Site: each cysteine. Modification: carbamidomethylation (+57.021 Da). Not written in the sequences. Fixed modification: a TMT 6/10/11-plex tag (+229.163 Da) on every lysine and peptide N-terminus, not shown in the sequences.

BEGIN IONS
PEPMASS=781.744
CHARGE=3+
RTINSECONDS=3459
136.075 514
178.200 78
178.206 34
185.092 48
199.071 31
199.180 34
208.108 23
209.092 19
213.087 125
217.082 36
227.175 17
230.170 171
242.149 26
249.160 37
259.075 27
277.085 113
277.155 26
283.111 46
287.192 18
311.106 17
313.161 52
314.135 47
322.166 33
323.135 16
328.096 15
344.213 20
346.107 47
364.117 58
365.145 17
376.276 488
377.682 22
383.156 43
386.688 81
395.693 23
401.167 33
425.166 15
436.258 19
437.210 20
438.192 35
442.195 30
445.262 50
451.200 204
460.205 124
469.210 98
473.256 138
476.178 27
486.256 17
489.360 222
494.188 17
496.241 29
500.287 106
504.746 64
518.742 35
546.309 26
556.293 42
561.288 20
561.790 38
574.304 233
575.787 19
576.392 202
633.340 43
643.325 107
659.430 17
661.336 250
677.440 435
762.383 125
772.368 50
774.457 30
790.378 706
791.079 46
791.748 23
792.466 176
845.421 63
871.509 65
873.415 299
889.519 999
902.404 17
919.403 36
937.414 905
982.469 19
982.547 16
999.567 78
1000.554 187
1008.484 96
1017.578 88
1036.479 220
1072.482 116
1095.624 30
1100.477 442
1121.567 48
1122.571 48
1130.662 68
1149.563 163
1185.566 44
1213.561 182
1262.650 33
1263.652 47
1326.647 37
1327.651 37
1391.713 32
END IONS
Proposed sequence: GGETSEM[Oxidation]YLIQPDTSIK, probability 99%
Elemental formula: C96[13C]8H169N21[15N]2O35S | Share of listed intensity explained: 85% | Backbone bonds with an ion: 16 of 16 | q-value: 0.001 | Source protein: Fibrinogen beta chain (Fgb, Q8K0E8) | Protein's organism: Mus musculus | Residues whose order the peaks leave open: none
Peak identities: imm. Y (136.075) | int(PD-CO) (185.092) | int(SE-H2O) (199.071) | int(LI-CO) (199.180) | int(PD) (213.087) | int(SE) (217.082) | int(LI) (227.175) | intact tag (230.170) | int(IQ) (242.149) | int(YL-CO) (249.160) | int(EM[Oxidation]-H2O) (259.075) | int(EM[Oxidation]) (277.085) | int(YL) (277.155) | int(M[Oxidation]Y-CO) (283.111) | b1 (287.192) | int(M[Oxidation]Y) (311.106) | int(PDT) (314.135) | b2 (344.213) | int(SEM[Oxidation]-H2O) (346.107) | int(SEM[Oxidation]) (364.117) | y1 (376.276) | int(PDTS) (401.167) | y6-H2O++ (436.258) | int(QPDT) (442.195) | y6++ (445.262) | b3 (473.256) | y2 (489.360) | y7-H2O++ (500.287) | a4 (546.309) | b4-H2O (556.293) | b4 (574.304) | y3 (576.392) | a5 (633.340) | b5-H2O (643.325) | y4-H2O (659.430) | b5 (661.336) | y4 (677.440) | a6 (762.383) | b6-H2O (772.368) | y5-H2O (774.457) | b6 (790.378) | y5 (792.466) | y6-H2O (871.509) | b7-CH4SO (873.415) | y6 (889.519) | b7-H2O (919.403) | b7 (937.414) | y7-H2O (999.567) | y7-NH3 (1000.554) | y7 (1017.578) | b8-CH4SO (1036.479) | a8 (1072.482) | b8 (1100.477) | y8 (1130.662) | b9-CH4SO (1149.563) | a9 (1185.566) | b9 (1213.561) | b10-CH4SO (1262.650) | b10-CH4SO isotope (1263.652) | b10 (1326.647) | b10 isotope (1327.651)

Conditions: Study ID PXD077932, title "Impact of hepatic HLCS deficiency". Species sampled: Mus musculus. Digestion: trypsin. The peptide ions were fragmented by HCD; the mass spectrometer was Orbitrap Fusion Lumos.